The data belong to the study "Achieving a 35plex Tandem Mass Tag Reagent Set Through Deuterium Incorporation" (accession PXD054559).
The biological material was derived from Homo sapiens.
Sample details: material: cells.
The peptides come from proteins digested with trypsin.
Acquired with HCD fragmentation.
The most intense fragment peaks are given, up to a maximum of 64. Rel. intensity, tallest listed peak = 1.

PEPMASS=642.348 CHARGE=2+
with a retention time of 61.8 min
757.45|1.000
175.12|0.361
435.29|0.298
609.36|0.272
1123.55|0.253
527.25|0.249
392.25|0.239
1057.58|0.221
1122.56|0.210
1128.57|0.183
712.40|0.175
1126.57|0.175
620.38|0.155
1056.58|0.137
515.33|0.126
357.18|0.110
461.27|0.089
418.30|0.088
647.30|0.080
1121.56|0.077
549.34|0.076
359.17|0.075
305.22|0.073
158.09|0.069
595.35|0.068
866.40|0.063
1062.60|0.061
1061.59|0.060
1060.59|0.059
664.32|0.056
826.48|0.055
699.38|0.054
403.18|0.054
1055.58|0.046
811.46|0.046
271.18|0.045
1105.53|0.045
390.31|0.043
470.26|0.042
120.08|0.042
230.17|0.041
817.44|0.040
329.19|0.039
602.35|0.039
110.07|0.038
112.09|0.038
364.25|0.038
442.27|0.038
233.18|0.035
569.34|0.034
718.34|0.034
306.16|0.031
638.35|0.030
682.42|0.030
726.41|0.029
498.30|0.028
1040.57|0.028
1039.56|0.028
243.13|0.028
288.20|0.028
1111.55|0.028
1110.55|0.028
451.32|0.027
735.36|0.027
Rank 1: (+304.21)-LMAPFNMR
Confidence in the match: firm
Molecular formula: C51[13C]7H95N13[15N]2O13S2
Cleavages seen: 5 of 7
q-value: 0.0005
Species: Homo sapiens
Precursor neutral mass: 1282.681 Da
Residues whose order the peaks leave open: P4-N6
Annotated peaks: 175.12 y1 | 620.38 b3 | 418.30 b1 | 647.30 y5-NH3 | 549.34 b2 | 305.22 cleaved tag | 158.09 y1-NH3 | 866.40 y7 | 664.32 y5 | 403.18 y3-NH3 | 390.31 a1 | 120.08 immonium F | 112.09 immonium R-NH3 | 718.34 y6-NH3 | 306.16 y2 | 735.36 y6